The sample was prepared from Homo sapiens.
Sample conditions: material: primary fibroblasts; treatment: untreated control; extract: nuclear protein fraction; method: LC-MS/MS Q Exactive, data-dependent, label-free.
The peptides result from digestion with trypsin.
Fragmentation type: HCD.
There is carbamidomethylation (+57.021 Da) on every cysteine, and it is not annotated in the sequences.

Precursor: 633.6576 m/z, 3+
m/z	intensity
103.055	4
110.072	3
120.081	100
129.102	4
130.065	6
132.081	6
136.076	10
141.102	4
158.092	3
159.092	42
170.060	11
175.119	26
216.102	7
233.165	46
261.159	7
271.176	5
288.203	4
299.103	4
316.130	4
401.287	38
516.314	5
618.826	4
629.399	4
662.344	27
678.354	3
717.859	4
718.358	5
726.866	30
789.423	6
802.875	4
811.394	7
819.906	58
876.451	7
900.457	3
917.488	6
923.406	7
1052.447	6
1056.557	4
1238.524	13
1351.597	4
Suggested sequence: FLWESYRQCLDLLR (prob. 99%)
Molecular formula: C87H131N23O23S | Monoisotopic mass: 1897.9509 Da | Explained intensity: 84% | Backbone bonds with an ion: 12 of 13 | Protein: Eukaryotic translation initiation factor 3 subunit A (EIF3A, Q14152) | Residues: 152-165 | Taxon: Homo sapiens | Precursor neutral mass: 1897.951 Da | Order taken from the database: Y6-R7
Peaks accounted for:
| m/z | ion |
|---|---|
| 175.119 | y1 |
| 288.203 | y2 |
| 401.287 | y3 |
| 516.314 | y4 |
| 629.399 | y5 |
| 789.423 | y6 |
| 917.488 | y7 |
| 618.826 | y9++ |
| 662.344 | y10++ |
| 726.866 | y11++ |
| 819.906 | y12++ |
| 876.451 | y13++ |
| 261.159 | b2 |
| 158.092 | y1-NH3 |
| 271.176 | y2-NH3 |
| 900.457 | y7-NH3 |
| 1056.557 | y8-NH3 |
| 717.859 | y11-H2O++ |
| 718.358 | y11-NH3++ |
| 811.394 | y12-NH3++ |
| 233.165 | a2 |
| 316.130 | internal WE |
| 120.081 | imm(F) |
| 136.076 | imm(Y) |
| 159.092 | imm(W) |